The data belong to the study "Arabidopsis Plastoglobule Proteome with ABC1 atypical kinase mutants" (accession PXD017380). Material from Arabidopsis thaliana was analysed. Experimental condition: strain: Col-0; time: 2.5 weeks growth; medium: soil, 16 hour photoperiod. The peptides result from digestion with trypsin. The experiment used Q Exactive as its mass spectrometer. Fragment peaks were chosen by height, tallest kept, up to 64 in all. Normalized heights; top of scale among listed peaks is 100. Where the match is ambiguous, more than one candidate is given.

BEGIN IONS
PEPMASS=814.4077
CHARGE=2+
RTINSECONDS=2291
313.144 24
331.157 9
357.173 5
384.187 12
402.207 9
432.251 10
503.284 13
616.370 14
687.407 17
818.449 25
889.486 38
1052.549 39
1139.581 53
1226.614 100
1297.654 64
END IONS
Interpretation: SATAASSYAMALADVAK
Posterior probability: 99%
Other possibilities: n/a
Mods: none; Calculated monoisotopic mass: 1626.7923 Da; Bonds covered: 10 of 16; From protein: ATP synthase subunit delta, chloroplastic (ATPD, Q9SSS9); Protein positions: 48-64; Protein's organism: Arabidopsis thaliana; Termini: one end was not made by the enzyme; Residues the ladder does not order: S1-A4, D14-K17
Peak assignments: 1226.614 y12, 1297.654 y13, 1139.581 y11, 1052.549 y10, 889.486 y9, 818.449 y8, 687.407 y7, 616.370 y6, 503.284 y5, 384.187 b5-H2O, 432.251 y4